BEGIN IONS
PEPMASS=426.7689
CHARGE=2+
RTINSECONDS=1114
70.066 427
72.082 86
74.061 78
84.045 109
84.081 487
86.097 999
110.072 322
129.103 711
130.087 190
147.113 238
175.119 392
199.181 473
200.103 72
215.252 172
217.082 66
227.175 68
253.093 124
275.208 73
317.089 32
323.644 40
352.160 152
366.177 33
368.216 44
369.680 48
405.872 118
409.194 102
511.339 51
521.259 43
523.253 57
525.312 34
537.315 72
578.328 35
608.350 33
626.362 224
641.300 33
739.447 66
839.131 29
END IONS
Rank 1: LIDHVKK
Reliability: confident
Mods: none | Formula: C39H69N11O10 | Monoisotopic mass: 851.5229 Da | Matched intensity: 69% | Protein match: ATP-dependent RNA helicase DDX42 (Ddx42, Q810A7) | Species: Mus musculus | Precursor neutral mass: 851.523 Da
Peak assignments: 72.082 V immonium, 84.081 K-NH3 immonium, 86.097 L/I immonium, 110.072 H immonium, 129.103 y1-H2O, 130.087 y1-NH3, 147.113 y1, 199.181 a2, 227.175 b2, 253.093 internal DH, 275.208 y2, 352.160 internal DHV, 366.177 internal IDH, 511.339 y4, 578.328 b5, 608.350 y5-H2O, 626.362 y5, 739.447 y6

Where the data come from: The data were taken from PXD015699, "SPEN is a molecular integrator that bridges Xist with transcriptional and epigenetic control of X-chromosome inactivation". The specimen is from Mus musculus. Sample conditions: material: nuclear extract; extract: GFP-trap immunoprecipitate. The digesting enzyme was trypsin. Fragmentation was carried out by HCD, with Q Exactive HF-X as the instrument.